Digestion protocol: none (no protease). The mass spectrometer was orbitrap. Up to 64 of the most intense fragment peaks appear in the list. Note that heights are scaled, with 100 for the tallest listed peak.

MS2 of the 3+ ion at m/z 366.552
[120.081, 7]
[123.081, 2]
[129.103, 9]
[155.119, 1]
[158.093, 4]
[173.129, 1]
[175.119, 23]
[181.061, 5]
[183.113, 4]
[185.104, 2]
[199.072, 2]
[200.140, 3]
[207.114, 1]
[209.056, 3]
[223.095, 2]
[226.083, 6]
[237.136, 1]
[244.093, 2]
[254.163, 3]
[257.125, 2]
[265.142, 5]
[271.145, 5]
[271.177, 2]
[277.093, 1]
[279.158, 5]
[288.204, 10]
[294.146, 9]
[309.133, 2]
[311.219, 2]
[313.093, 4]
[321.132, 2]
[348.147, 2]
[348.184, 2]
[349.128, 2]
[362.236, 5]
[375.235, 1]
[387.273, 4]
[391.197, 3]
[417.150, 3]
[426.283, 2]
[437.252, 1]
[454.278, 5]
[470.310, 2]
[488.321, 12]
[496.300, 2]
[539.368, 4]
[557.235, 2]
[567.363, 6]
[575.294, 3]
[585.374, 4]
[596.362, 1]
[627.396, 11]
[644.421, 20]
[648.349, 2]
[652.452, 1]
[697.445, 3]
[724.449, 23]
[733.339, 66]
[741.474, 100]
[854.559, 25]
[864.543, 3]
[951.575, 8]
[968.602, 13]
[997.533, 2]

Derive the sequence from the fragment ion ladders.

Precursor record: m/z 366.552 | charge 3+ | neutral mass 1096.634 Da.

y series, C-terminal residue first, counted from water plus a proton (19.018):
y1 175.119: +156.101 = R
y2 288.204: +113.085 = L/I
y3 387.273: +99.069 = V
y4 488.321: +101.048 = T
y5 644.421: +156.100 = R
y6 741.474: +97.053 = P
y7 854.559: +113.085 = L/I
y8 968.602: +114.043 = N
Whole peptide (MH+) minus the last y ion: 129.04 = E

Peptide match ENLPRTVIR; calc. mass 1096.635 Da. Note that the steps do not separate L from I.

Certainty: high, 99%
Fragment assignments: 175.119: y1 | 288.204: y2 | 387.273: y3 | 488.321: y4 | 644.421: y5 | 741.474: y6 | 854.559: y7 | 968.602: y8 | 244.093: b2 | 158.093: y1-NH3 | 271.177: y2-NH3 | 470.310: y4-H2O | 627.396: y5-NH3 | 724.449: y6-NH3 | 362.236: y6-H2O^2 | 951.575: y8-NH3 | 226.083: b2-H2O | 254.163: internal-PR | 454.278: internal-PRTV | 567.363: internal-PRTVI